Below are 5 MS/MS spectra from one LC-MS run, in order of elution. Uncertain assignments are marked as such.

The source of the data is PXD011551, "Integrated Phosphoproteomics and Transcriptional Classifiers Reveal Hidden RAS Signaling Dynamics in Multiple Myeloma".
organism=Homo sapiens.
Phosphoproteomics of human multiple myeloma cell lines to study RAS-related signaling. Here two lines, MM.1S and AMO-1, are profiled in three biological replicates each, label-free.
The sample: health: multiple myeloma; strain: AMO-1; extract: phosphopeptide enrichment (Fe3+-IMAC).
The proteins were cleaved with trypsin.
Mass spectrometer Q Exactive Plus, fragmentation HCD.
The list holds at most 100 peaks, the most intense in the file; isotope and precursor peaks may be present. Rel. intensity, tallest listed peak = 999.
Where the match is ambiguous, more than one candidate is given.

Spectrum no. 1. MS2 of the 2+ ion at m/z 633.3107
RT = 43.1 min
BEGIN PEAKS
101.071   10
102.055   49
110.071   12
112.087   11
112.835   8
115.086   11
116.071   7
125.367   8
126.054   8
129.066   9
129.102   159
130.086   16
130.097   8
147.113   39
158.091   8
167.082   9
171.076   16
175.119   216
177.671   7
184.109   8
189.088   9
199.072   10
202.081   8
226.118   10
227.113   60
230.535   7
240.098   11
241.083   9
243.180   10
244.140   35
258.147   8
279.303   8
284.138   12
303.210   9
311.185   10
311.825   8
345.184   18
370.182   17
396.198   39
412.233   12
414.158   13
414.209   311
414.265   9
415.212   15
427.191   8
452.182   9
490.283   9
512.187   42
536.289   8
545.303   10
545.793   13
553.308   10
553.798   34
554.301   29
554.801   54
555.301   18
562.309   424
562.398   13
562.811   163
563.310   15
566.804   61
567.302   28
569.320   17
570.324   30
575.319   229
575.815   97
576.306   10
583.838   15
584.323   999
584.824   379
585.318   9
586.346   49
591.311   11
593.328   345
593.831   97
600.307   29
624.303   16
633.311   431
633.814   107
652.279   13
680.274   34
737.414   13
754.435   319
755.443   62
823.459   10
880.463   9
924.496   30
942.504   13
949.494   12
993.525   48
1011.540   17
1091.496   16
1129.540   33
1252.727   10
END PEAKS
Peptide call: SRTS[Phospho]PAPWKR (almost certain, 99%)
Calculated mass: 1264.6078 Da | Taxon: Homo sapiens | Measured neutral mass: 1264.607 Da | Order not fixed by the main ion series: S1-R2, P5-A6, P7-W8
Identified fragments:
mz,ion
584.32,prec-H3PO4 2+
633.31,prec 2+
584.82,prec-H3PO4 2+ M+1
754.44,y6
414.21,b4-H3PO4
175.12,y1
633.81,prec 2+ M+1
755.44,y6 M+1
227.11,b2-NH3
586.35,y4
993.53,b9-H3PO4
512.19,b4
244.14,b2
680.27,b6
924.50,y8-H3PO4
345.18,b3
569.32,y4-NH3
624.30,prec-H2O 2+
1091.50,b9
415.21,b4-H3PO4 M+1
737.41,y6-NH3
652.28,a6
284.14,int. PW
412.23,y7-H3PO4 2+
112.09,imm R-NH3
823.46,y7-H3PO4
303.21,y2
158.09,y1-NH3

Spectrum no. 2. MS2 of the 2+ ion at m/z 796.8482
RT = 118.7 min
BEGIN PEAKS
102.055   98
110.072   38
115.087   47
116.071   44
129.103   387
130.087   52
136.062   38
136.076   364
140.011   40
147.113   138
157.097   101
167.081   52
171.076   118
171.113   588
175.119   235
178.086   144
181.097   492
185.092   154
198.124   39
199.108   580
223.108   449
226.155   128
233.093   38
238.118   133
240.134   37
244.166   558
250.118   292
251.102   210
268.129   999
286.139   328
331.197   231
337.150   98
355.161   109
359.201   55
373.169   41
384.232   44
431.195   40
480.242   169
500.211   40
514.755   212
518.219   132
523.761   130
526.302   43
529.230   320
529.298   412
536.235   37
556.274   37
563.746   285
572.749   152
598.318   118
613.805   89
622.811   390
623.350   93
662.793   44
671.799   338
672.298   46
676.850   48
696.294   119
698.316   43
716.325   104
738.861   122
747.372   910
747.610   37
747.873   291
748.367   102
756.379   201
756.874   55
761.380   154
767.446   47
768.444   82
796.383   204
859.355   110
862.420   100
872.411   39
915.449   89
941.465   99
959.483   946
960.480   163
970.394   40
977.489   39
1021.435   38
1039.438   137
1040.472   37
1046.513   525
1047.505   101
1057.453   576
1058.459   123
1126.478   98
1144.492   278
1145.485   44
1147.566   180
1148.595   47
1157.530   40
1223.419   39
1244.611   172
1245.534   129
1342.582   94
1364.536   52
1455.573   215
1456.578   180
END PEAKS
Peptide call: YSPTSPTYS[Phospho]PTSPK (almost certain, 99%)
Calculated mass: 1591.6807 Da | Taxon: Homo sapiens | Measured neutral mass: 1591.682 Da | Order not fixed by the main ion series: Y1-S2, P6-T7, P10-T11
Identified fragments:
mz,ion
268.13,int. SPT-H2O
959.48,y9-H3PO4
171.11,int. PT-CO
199.11,int. PT
1057.45,y9
244.17,y2
1046.51,y10-H3PO4
181.10,int. PT-H2O
223.11,a2
529.30,y5
622.81,y12-H3PO4 2+
129.10,y1-H2O
136.08,imm Y
671.80,y12 2+
286.14,int. SPT
529.23,y9 2+
563.75,y10-H2O 2+
1144.49,y10
331.20,y3
251.10,b2
1147.57,y11-H3PO4
1244.61,y12-H3PO4
480.24,y9-H3PO4 2+
960.48,y9-H3PO4 M+1
185.09,int. SP
761.38,y7-H3PO4
572.75,y10 2+
147.11,y1
1039.44,y9-H2O
518.22,b5-H2O
523.76,y10-H3PO4 2+
1245.53,y11
226.16,y2-H2O
1058.46,y9 M+1
696.29,y6
598.32,y6-H3PO4
859.36,y7
716.33,b7-H2O
157.10,int. SP-CO
862.42,y8-H3PO4
1126.48,y10-H2O
1342.58,y12
130.09,y1-NH3
167.08,int. SP-H2O
672.30,y12 2+ M+1
662.79,y12-H2O 2+
1145.49,y10 M+1
373.17,int. SPTS
431.20,b4-H2O
233.09,b2-H2O
536.24,b5

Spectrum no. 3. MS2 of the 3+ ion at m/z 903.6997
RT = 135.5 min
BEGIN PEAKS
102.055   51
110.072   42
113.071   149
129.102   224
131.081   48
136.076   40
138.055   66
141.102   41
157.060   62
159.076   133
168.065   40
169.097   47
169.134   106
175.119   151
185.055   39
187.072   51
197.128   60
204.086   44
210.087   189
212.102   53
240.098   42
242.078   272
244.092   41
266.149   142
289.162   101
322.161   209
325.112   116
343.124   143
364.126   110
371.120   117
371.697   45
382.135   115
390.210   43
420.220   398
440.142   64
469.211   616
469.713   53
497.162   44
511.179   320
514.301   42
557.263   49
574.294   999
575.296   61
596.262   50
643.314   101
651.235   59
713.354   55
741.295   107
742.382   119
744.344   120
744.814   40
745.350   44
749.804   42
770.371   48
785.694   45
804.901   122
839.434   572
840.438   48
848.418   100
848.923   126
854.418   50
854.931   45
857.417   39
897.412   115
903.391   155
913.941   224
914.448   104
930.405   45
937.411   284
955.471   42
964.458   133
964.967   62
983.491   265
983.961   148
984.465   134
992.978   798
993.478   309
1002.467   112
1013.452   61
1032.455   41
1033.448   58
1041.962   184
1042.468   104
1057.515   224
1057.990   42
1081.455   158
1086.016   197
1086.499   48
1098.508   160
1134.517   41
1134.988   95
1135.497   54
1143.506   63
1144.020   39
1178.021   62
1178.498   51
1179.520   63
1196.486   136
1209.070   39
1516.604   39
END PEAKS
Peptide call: ASS[Phospho]DGEGTMSRPASVDGSPVS[Phospho]PSTNR (highly likely, 90%); or AS[Phospho]SDGEGTMSRPASVDGSPVS[Phospho]PSTNR (less likely, 10%)
The peaks do not settle the modification site.
Calculated mass: 2708.0786 Da | Taxon: Homo sapiens | Measured neutral mass: 2708.077 Da | Order not fixed by the main ion series: A1-S2, S3-D4, G5-E6, T8-M9, S10-V15, G17-S18, P19-V20, P22-S23
Identified fragments, assuming the first:
mz,ion
574.29,y5
992.98,y20-H3PO4 2+
469.21,y8 2+
839.43,y8-H3PO4
420.22,y8-H3PO4 2+
993.48,y20-H3PO4 2+ M+1
937.41,y8
983.49,y10-H3PO4
1057.52,y21-H3PO4 2+
913.94,y18-H3PO4 2+
322.16,y6-H3PO4 2+
1086.02,y22-H3PO4 2+
1041.96,y20 2+
1098.51,y11-H3PO4
1081.46,y10
175.12,y1
343.12,b4-H3PO4
1196.49,y11
159.08,b2
964.46,y19-H3PO4 2+
848.92,y17-H3PO4 2+ M+1
804.90,y16-H3PO4 2+
742.38,y7-H3PO4
897.41,y17 2+
364.13,int. PVS[Phospho]
741.30,y6
169.13,int. PV-CO
1042.47,y20 2+ M+1
914.45,y18-H3PO4 2+ M+1
289.16,y2
643.31,y6-H3PO4
848.42,y17-H3PO4 2+
1134.99,y22 2+
1143.51,y23-H3PO4 2+
964.97,y19-H3PO4 2+ M+1
575.30,y5 M+1
1013.45,y19 2+
197.13,int. PV
1033.45,y20-NH3 2+
1135.50,y22 2+ M+1
469.71,y8 2+ M+1
187.07,int. GE
1178.50,y11-H2O
102.06,imm E
557.26,y5-NH3
131.08,a2
840.44,y8-H3PO4 M+1
169.10,int. PA
371.70,y7-H3PO4 2+
390.21,y3
141.10,int. PA-CO
244.09,int. GEG

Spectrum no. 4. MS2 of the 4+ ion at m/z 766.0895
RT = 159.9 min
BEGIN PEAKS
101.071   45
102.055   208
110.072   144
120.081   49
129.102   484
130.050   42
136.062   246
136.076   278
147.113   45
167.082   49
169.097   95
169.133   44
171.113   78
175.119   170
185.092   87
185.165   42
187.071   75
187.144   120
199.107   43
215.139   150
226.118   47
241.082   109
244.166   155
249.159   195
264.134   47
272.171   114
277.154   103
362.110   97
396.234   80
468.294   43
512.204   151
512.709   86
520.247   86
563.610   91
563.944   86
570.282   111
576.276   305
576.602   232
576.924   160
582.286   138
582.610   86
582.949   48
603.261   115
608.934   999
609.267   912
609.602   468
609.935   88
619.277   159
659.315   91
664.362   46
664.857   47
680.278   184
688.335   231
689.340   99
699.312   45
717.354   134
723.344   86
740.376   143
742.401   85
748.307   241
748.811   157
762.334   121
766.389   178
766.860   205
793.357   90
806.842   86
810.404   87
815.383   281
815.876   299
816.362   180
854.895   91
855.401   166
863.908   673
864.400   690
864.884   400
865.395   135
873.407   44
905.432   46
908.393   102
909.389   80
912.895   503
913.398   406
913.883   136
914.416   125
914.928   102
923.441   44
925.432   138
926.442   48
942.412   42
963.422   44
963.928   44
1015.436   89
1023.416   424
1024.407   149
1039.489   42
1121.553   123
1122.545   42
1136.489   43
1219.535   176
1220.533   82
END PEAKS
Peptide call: ARS[Phospho]VDALDDLTPPSTAESGSRS[Phospho]PTSNGGR (about even, 40%); or ARS[Phospho]VDALDDLTPPSTAES[Phospho]GSRSPTSNGGR (less likely, 25%); or ARS[Phospho]VDALDDLTPPST[Phospho]AESGSRSPTSNGGR (less likely, 10%); or ARS[Phospho]VDALDDLTPPSTAESGS[Phospho]RSPTSNGGR (less likely, 10%)
The peaks do not settle the modification site.
Taxon: Homo sapiens | Measured neutral mass: 3060.329 Da
Identified fragments, assuming the first:
mz,ion
608.93,y18 3+
609.27,y18 3+ M+1
863.91,y18-H3PO4 2+
912.90,y18 2+
609.60,y18 3+ M+2
1023.42,b9
913.40,y18 2+ M+1
815.38,y17-H3PO4 2+
688.34,y7
102.06,imm E
680.28,b6
1219.54,b11-H2O
175.12,y1
619.28,b11 2+
512.20,b9 2+
925.43,b9-H3PO4
570.28,b11-H3PO4 2+
908.39,b8
689.34,y7 M+1
793.36,b7
609.94,y18 3+ M+3
810.40,b8-H3PO4
723.34,y15-H3PO4 2+
806.84,y16-H2O 2+
512.71,b9 2+ M+1
1220.53,b11-H2O M+1
396.23,b4-H3PO4
909.39,b8 M+1
926.44,b9-H3PO4 M+1
963.42,y19 2+
963.93,y19 2+ M+1
1136.49,b10

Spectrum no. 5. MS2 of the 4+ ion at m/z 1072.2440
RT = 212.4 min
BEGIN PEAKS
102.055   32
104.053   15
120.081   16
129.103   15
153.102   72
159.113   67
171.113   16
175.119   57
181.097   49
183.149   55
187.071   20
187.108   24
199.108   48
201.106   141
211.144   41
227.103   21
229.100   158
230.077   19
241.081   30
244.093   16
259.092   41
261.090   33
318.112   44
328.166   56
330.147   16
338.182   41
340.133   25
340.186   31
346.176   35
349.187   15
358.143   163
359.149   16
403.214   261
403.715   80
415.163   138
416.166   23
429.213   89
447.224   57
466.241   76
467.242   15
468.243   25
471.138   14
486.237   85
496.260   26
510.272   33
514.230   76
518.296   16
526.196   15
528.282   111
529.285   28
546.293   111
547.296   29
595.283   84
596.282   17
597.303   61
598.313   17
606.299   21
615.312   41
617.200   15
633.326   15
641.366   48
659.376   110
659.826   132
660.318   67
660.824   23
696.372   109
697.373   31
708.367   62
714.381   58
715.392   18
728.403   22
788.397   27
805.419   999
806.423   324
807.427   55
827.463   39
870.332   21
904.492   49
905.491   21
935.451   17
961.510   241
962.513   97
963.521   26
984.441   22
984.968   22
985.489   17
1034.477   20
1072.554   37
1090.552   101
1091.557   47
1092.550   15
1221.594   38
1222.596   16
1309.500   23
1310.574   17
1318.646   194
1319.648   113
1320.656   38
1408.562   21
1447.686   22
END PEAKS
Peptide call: SVPTFTVIPEGPRS[Phospho]PS[Phospho]PLMVVDNEEEPMEGVPLEQYR (more likely than not, 75%)
Measured neutral mass: 4284.947 Da
Identified fragments:
mz,ion
805.42,y6
806.42,y6 M+1
403.21,y6 2+
961.51,y8
1318.65,y11
358.14,int. EPM
229.10,int. PM
201.11,int. PM-CO
415.16,int. PMEG
659.83,y11 2+
1319.65,y11 M+1
546.29,int. PTFTV
659.38,int. PTFTVI
1090.55,y9
962.51,y8 M+1
595.28,y4
403.72,y6 2+ M+1
514.23,int. PMEGV
466.24,y3
159.11,a2
708.37,y5
714.38,b7-H2O
447.22,int. PTFT
175.12,y1
807.43,y6 M+2
183.15,int. IP-CO
904.49,y7
181.10,int. PT-H2O
199.11,int. PT
1091.56,y9 M+1
318.11,int. MEG
615.31,b6-H2O
338.18,y2
259.09,int. EE
211.14,int. IP
827.46,b8-H2O
1320.66,y11 M+2
1221.59,y10
346.18,y5-NH3 2+
261.09,int. ME
102.06,imm E
340.19,int. IPE
241.08,int. EE-H2O
547.30,int. PTFTV M+1
788.40,y6-NH3
963.52,y8 M+2
340.13,int. EPM-H2O
468.24,int. PLEQ
187.11,b2
416.17,int. PMEG M+1
1447.69,y12
905.49,y7 M+1
227.10,int. PE
187.07,int. EG
230.08,int. DN
596.28,y4 M+1
1222.60,y10 M+1
120.08,imm F
244.09,int. NE
171.11,int. PT-CO
359.15,int. EPM M+1
104.05,imm M
467.24,y3 M+1
633.33,b6